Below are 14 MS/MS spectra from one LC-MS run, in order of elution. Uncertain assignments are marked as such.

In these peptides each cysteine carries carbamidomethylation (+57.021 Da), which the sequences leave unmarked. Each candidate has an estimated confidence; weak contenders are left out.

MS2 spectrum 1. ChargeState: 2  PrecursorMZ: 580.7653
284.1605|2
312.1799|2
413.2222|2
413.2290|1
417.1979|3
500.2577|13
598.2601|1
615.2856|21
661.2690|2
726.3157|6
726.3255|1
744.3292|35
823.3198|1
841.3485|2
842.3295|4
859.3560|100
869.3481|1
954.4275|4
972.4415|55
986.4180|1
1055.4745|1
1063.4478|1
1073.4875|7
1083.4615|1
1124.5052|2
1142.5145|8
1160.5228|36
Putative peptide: not identified

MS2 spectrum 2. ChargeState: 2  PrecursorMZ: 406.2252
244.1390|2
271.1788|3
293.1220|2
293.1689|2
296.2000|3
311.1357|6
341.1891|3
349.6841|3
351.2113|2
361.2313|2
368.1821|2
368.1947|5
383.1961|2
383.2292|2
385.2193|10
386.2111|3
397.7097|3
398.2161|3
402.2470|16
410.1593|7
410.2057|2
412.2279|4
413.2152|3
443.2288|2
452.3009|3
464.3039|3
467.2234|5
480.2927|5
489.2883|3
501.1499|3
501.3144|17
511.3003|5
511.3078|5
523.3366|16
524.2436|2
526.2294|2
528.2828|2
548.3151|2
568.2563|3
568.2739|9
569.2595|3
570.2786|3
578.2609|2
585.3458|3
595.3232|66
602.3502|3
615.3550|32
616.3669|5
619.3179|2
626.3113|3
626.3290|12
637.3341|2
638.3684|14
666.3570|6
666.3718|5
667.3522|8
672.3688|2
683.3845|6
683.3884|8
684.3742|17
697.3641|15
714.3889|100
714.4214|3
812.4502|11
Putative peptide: YFVLGGR
Certainty: 0.30
Explained peaks:
244.1390|2 [?]
271.1788|3 [?]
293.1220|2 [?]
293.1689|2 [?]
296.2000|3 [?]
311.1357|6 [b2]
341.1891|3 [?]
349.6841|3 [?]
351.2113|2 [?]
361.2313|2 [?]
368.1821|2 [?]
368.1947|5 [?]
383.1961|2 [?]
383.2292|2 [?]
385.2193|10 [y4-NH3]
386.2111|3 [?]
397.7097|3 [p-NH3++]
398.2161|3 [?]
402.2470|16 [y4]
410.1593|7 [?]
410.2057|2 [b3]
412.2279|4 [?]
413.2152|3 [?]
443.2288|2 [?]
452.3009|3 [?]
464.3039|3 [?]
467.2234|5 [?]
480.2927|5 [?]
489.2883|3 [?]
501.1499|3 [?]
501.3144|17 [y5]
511.3003|5 [?]
511.3078|5 [?]
523.3366|16 [?]
524.2436|2 [?]
526.2294|2 [?]
528.2828|2 [?]
548.3151|2 [?]
568.2563|3 [?]
568.2739|9 [?]
569.2595|3 [?]
570.2786|3 [?]
578.2609|2 [?]
585.3458|3 [?]
595.3232|66 [?]
602.3502|3 [?]
615.3550|32 [?]
616.3669|5 [?]
619.3179|2 [b6-H2O]
626.3113|3 [?]
626.3290|12 [?]
637.3341|2 [b6]
638.3684|14 [?]
666.3570|6 [?]
666.3718|5 [?]
667.3522|8 [?]
672.3688|2 [?]
683.3845|6 [?]
683.3884|8 [?]
684.3742|17 [?]
697.3641|15 [?]
714.3889|100 [?]
714.4214|3 [?]
812.4502|11 [?]

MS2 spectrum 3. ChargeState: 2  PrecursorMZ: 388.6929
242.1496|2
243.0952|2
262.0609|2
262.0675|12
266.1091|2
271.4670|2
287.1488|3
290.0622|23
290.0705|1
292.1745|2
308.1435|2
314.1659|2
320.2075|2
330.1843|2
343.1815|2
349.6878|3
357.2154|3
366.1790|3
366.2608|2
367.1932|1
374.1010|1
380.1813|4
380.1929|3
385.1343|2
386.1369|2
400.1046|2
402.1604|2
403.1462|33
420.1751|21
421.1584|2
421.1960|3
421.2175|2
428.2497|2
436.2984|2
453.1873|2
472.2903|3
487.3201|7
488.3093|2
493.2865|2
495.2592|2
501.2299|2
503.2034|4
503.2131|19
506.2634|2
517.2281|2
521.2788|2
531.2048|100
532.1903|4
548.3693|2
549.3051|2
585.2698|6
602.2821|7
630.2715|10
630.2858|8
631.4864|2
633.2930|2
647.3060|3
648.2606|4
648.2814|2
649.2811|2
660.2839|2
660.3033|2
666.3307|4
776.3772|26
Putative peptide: no confident match

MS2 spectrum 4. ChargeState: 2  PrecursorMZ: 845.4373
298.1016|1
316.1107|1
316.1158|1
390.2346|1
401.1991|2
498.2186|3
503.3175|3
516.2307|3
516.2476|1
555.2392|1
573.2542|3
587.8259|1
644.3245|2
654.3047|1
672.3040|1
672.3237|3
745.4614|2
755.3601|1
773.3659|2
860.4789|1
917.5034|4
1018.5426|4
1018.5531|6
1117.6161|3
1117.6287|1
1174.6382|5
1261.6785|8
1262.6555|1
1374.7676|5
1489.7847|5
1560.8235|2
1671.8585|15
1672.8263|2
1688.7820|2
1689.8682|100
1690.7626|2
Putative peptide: unknown

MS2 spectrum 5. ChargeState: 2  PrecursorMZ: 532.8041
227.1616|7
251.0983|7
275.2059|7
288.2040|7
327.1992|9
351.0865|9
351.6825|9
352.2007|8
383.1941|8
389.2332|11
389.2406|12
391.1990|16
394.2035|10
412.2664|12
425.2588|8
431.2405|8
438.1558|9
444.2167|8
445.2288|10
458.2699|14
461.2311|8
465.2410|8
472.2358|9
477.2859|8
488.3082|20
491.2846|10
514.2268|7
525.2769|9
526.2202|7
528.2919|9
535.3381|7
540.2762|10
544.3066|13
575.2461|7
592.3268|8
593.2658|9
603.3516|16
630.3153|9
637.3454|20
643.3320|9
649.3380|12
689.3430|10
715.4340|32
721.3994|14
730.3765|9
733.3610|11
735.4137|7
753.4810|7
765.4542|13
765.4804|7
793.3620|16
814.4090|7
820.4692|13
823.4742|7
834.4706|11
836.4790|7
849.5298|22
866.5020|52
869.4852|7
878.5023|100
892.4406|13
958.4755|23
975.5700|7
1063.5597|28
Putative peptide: SVYNLVLEK
Certainty: 0.75
Explained peaks:
227.1616|7 [?]
251.0983|7 [?]
275.2059|7 [?]
288.2040|7 [?]
327.1992|9 [?]
351.0865|9 [?]
351.6825|9 [?]
352.2007|8 [?]
383.1941|8 [?]
389.2332|11 [?]
389.2406|12 [y3]
391.1990|16 [internal-YNL]
394.2035|10 [?]
412.2664|12 [?]
425.2588|8 [?]
431.2405|8 [y7-NH3++]
438.1558|9 [?]
444.2167|8 [?]
445.2288|10 [?]
458.2699|14 [?]
461.2311|8 [?]
465.2410|8 [?]
472.2358|9 [?]
477.2859|8 [?]
488.3082|20 [y4]
491.2846|10 [?]
514.2268|7 [?]
525.2769|9 [?]
526.2202|7 [?]
528.2919|9 [?]
535.3381|7 [?]
540.2762|10 [?]
544.3066|13 [?]
575.2461|7 [?]
592.3268|8 [?]
593.2658|9 [?]
603.3516|16 [?]
630.3153|9 [?]
637.3454|20 [?]
643.3320|9 [?]
649.3380|12 [?]
689.3430|10 [?]
715.4340|32 [y6]
721.3994|14 [?]
730.3765|9 [?]
733.3610|11 [?]
735.4137|7 [?]
753.4810|7 [?]
765.4542|13 [?]
765.4804|7 [?]
793.3620|16 [?]
814.4090|7 [?]
820.4692|13 [?]
823.4742|7 [?]
834.4706|11 [?]
836.4790|7 [?]
849.5298|22 [?]
866.5020|52 [?]
869.4852|7 [?]
878.5023|100 [y7]
892.4406|13 [?]
958.4755|23 [?]
975.5700|7 [?]
1063.5597|28 [?]

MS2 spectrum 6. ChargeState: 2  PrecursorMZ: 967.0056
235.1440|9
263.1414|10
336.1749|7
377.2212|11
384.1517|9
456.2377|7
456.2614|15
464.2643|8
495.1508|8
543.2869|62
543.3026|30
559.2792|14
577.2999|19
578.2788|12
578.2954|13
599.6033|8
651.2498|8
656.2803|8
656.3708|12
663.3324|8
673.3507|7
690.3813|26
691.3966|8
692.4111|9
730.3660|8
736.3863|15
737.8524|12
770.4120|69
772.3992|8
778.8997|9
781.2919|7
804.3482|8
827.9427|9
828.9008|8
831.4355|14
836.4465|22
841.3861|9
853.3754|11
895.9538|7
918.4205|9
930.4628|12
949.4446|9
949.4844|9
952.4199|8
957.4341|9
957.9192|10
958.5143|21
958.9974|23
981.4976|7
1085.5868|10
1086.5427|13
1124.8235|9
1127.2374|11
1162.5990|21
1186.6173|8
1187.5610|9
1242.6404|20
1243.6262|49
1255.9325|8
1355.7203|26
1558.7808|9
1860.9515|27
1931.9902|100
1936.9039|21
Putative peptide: no reliable match
A peptide near this m/z would explain some peaks: VYISNIGTSNINISPSPR [z=2] - 263.1414 b2; 543.2869 y5; 577.2999 b5; 656.3708 y6; 690.3813 b6; 770.4120 y7; 1242.6404 y12; 1355.7203 y13

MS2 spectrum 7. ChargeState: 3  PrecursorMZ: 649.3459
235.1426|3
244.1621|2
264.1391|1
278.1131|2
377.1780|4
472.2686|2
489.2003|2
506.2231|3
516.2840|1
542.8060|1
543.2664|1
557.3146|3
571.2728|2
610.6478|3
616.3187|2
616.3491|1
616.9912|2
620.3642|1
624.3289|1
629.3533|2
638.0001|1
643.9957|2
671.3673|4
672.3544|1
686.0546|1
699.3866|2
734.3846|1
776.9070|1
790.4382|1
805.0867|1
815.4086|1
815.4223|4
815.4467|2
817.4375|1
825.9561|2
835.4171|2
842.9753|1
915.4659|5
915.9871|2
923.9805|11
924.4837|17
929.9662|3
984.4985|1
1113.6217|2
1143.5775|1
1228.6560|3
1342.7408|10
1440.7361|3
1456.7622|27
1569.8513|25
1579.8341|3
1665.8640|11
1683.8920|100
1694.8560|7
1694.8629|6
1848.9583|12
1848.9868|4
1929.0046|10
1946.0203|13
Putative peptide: not identified

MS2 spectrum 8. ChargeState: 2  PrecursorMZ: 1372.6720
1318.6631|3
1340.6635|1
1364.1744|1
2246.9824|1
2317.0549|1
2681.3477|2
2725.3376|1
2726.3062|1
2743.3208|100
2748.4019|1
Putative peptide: unknown

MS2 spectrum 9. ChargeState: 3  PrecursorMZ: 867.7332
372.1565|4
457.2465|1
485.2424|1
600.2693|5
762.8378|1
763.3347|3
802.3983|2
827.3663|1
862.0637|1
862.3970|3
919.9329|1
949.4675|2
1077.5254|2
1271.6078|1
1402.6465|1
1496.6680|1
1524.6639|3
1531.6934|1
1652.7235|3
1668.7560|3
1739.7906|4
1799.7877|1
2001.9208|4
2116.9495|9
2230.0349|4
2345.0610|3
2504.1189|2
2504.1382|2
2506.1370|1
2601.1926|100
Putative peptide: no confident match

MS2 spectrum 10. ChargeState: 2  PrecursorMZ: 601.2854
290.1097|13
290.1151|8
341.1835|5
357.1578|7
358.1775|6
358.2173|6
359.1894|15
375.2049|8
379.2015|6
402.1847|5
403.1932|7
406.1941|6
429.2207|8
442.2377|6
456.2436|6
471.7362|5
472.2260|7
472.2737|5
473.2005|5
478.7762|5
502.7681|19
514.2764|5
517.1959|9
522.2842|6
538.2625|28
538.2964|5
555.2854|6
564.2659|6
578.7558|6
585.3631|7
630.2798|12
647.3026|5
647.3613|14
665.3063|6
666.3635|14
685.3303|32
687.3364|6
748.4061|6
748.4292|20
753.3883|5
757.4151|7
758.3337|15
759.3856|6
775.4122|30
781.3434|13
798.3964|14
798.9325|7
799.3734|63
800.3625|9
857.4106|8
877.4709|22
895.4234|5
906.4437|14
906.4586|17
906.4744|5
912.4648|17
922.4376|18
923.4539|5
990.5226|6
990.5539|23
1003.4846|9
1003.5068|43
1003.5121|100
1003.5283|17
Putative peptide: unassigned

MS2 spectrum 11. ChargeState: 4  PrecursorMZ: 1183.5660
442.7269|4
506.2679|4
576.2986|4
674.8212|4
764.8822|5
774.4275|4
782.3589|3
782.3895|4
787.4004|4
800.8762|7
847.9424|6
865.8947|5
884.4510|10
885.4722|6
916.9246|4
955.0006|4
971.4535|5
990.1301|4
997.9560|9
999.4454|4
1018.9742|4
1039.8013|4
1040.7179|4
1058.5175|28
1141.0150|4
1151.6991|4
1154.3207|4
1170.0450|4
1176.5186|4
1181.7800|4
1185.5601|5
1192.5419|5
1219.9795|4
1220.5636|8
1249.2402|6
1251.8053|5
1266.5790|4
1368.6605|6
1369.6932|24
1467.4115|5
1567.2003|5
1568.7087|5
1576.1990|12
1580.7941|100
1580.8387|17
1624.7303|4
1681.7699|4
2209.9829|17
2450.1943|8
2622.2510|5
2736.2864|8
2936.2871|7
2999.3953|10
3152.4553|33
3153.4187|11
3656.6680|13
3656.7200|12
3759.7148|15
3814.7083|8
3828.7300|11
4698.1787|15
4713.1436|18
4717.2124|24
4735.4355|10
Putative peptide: no confident match

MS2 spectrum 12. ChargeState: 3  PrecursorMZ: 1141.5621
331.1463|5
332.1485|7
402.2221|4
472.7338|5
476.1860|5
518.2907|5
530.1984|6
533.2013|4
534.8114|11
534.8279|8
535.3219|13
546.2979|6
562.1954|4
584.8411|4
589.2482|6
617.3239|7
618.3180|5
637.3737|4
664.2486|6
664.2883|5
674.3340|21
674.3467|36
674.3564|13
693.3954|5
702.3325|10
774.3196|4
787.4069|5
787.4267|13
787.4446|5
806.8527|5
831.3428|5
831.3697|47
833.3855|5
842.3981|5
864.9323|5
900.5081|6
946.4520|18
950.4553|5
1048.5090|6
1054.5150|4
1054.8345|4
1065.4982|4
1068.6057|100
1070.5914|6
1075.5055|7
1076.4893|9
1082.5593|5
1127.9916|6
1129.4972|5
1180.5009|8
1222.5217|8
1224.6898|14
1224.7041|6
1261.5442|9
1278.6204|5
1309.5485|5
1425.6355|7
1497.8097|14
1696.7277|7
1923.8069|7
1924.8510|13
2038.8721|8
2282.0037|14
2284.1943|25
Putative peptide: no reliable match
A peptide near this m/z would explain some peaks: MIPCSLMLEGEYGQSDICLGVPAIIGANGVEK [z=3] - 589.2482 b5; 617.3239 y6; 674.3467 y7; 702.3325 b6; 787.4267 y8; 946.4520 b8; 1068.6057 y11; 1075.5055 b9; 1224.6898 y13; 1497.8097 y15; 1696.7277 b15; 1924.8510 b17

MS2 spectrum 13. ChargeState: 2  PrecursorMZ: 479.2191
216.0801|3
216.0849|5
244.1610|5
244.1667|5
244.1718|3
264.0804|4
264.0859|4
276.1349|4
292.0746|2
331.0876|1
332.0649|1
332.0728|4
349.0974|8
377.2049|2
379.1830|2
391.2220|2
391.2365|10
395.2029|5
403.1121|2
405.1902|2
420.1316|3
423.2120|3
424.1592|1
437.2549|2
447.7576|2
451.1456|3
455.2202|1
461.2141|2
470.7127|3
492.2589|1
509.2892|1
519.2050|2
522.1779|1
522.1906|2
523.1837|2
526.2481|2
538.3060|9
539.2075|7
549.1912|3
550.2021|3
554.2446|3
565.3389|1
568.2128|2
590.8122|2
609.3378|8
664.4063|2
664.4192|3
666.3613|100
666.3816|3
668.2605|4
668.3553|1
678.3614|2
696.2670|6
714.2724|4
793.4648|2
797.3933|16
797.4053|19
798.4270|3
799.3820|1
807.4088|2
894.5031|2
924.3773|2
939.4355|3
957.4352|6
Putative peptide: unassigned

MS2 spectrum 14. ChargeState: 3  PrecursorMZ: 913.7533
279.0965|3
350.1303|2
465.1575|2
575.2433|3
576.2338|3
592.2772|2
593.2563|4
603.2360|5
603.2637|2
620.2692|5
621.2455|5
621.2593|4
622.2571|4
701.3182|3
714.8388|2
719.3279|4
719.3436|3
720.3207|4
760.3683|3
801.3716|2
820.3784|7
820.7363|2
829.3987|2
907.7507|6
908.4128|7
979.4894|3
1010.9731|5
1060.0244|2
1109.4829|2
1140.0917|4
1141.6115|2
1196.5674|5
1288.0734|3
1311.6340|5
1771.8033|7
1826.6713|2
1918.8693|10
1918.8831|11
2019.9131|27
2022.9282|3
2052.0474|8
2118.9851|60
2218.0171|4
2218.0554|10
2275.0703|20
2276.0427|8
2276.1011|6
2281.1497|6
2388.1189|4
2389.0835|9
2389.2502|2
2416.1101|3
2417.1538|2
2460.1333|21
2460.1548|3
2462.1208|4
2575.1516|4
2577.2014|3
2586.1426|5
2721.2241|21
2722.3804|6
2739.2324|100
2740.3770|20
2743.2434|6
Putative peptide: none found
A peptide near this m/z would explain some peaks: YDANGVVTFDTQDTGFVHSSYGMVK [z=3] - 279.0965 b2; 620.2692 b6; 820.3784 b8; 1771.8033 y16; 1918.8693 y17; 2019.9131 y18; 2118.9851 y19; 2218.0554 y20; 2275.0703 y21; 2460.1548 y23

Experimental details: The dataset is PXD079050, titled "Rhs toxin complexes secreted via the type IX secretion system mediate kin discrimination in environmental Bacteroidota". The sample under study is from Chryseobacterium nematophagum. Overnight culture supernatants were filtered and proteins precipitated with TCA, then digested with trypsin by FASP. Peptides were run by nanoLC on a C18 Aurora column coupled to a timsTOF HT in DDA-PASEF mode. Sample details: material: culture supernatant (secreted proteins); genotype: wild type; time: overnight culture; extract: TCA precipitation. Digestion enzyme: trypsin. MS instrument: timsTOF HT.